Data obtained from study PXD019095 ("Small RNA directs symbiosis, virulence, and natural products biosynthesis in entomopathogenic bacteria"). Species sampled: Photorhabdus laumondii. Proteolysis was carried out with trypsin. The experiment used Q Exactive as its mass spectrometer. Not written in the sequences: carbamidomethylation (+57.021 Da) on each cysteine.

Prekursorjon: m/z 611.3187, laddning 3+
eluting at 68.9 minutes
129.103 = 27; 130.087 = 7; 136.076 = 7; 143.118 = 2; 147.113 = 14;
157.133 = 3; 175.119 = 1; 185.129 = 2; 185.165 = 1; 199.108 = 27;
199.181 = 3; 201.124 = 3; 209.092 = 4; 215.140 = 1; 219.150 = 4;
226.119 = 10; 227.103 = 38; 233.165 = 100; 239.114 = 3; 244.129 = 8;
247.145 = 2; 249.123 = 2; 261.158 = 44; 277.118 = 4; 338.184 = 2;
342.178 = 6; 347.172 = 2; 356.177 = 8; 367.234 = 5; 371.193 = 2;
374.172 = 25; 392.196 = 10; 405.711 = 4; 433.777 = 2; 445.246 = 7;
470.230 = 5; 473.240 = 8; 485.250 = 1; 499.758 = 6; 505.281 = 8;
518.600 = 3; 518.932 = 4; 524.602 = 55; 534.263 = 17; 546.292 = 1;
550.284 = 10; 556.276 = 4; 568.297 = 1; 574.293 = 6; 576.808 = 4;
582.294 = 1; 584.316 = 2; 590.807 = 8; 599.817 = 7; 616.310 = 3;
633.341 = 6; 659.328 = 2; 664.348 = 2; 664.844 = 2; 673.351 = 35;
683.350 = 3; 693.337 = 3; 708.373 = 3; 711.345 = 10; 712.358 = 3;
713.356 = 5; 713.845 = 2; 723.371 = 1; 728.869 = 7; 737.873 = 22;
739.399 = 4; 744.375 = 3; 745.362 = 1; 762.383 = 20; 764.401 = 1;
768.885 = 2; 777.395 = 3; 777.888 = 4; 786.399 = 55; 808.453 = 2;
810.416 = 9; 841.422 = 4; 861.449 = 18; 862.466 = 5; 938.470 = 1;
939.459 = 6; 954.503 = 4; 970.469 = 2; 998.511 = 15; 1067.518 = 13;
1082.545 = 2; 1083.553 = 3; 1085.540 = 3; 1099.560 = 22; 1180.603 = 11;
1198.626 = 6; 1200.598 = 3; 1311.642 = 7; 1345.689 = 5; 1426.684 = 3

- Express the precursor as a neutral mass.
  It is 1830.934 Da, since (m/z − 1.00728) × 3 gives that value.

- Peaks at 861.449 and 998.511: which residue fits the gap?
  The gap equals 137.062 and corresponds to histidine (H), which has a residue mass of 137.059.

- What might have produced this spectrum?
  FLPEFVTHVEQLMNK (0.99)

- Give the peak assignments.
  * 233.165 = a2
* 524.602 = y13^3
* 786.399 = b13^2
* 261.158 = b2
* 227.103 = int. PE
* 673.351 = y11^2
* 129.103 = y1-H2O
* 199.108 = int. PE-CO
* 374.172 = int. PEF
* 1099.560 = y9
* 737.873 = y12^2
* 762.383 = y6
* 861.449 = y7
* 998.511 = y8
* 147.113 = y1
* 711.345 = int. PEFVTH
* 550.284 = y9^2
* 392.196 = y3
* 244.129 = y2-NH3
* 590.807 = y10-H2O^2
* 473.240 = int. PEFV
* 505.281 = y4
* 599.817 = y10^2
* 728.869 = y12-H2O^2
* 130.087 = y1-NH3
* 499.758 = y8^2
* 574.293 = int. PEFVT
* 633.341 = y5
* 1198.626 = y10
* 862.466 = y7 isotope
* 1345.689 = y11
* 277.118 = int. EF
* 219.150 = int. FV-CO
* 777.888 = b13-NH3^2
* 209.092 = int. PE-H2O
* 777.395 = b13-H2O^2
* 239.114 = int. TH
* 712.358 = int. PEFVTH isotope
* 201.124 = int. VT
* 616.310 = b5-H2O
* 744.375 = y6-H2O
* 249.123 = int. EF-CO
* 664.844 = y11-NH3^2
* 371.193 = int. EQL
* 338.184 = int. VTH
* 247.145 = int. FV
* 745.362 = y6-NH3
* 485.250 = int. FVTH